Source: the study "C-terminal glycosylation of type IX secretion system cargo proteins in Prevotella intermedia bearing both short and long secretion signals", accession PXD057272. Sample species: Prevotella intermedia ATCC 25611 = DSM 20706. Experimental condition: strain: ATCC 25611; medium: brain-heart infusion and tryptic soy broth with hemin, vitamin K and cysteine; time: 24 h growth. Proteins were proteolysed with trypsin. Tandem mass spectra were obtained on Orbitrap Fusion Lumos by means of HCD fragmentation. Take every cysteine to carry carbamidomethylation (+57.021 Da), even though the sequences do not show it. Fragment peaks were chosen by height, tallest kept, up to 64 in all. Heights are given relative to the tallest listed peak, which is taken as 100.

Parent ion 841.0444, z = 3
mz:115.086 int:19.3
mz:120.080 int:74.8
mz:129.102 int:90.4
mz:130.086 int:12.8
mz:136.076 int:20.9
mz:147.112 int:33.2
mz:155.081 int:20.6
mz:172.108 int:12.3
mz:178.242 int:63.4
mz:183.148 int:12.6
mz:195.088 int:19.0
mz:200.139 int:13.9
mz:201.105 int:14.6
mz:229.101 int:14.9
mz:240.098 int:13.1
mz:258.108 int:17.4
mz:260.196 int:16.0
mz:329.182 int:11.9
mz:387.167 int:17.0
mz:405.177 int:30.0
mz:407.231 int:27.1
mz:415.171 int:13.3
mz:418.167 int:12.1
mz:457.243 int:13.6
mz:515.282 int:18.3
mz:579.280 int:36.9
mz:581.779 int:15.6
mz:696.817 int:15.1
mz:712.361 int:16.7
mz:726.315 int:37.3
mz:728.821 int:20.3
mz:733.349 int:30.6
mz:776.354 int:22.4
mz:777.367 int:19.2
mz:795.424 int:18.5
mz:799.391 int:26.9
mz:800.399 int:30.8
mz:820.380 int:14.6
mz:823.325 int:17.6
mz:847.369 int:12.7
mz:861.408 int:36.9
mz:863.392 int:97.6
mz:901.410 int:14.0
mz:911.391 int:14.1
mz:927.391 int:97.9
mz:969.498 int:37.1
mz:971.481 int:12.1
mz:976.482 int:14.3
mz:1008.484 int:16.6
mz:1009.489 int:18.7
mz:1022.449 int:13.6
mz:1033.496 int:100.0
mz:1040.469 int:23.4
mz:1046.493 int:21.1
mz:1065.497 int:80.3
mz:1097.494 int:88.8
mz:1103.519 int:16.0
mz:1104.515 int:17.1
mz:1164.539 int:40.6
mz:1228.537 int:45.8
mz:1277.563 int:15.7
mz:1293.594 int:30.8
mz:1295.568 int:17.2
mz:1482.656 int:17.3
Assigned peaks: 147.11 y1 +K, 260.20 y2 +I, 407.23 y3 +M[Oxidation], 579.28 y5 +GD, 726.32 y6 +M[Oxidation], 927.39 y8 +SN, 1040.47 y9 +L, 1097.49 y10 +G, 1228.54 y11 +M, 728.82 y13++ +PM, 200.14 b2 +AK, 329.18 b3 +E, 457.24 b4 +Q, 733.35 b6 +FE, 861.41 b7 +Q, 1008.48 b8 +F, 1065.50 b9 +G, 581.78 b10++ +P, 1293.59 b11 +M, 129.10 y1-H2O, 130.09 y1-NH3, 515.28 y5-CH4SO, 823.33 y7-NH3, 863.39 y8-CH4SO, 976.48 y9-CH4SO, 1033.50 y10-CH4SO, 1164.54 y11-CH4SO, 696.82 y13-CH4SO++, 155.08 internal-GP, 201.11 internal-PM-CO, 229.10 internal-PM, 240.10 internal-EQ-H2O, 258.11 internal-EQ, 387.17 internal-EQF-H2O, 405.18 internal-EQF, 120.08 immonium F, 1009.49 b8 13C
Assignment: AKEQFEQFGPMMGLSNM[Oxidation]GDM[Oxidation]IK
Confidence: 99%
Mods: oxidation on M17 and oxidation on M20; Formula: C107H169N27O35S4; Monoisotopic mass: 2520.1157 Da; Backbone bonds with an ion: 17 of 21; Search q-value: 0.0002; Precursor neutral mass: 2520.111 Da; Order taken from the database: A1-K2, F5-E6, S15-N16, G18-D19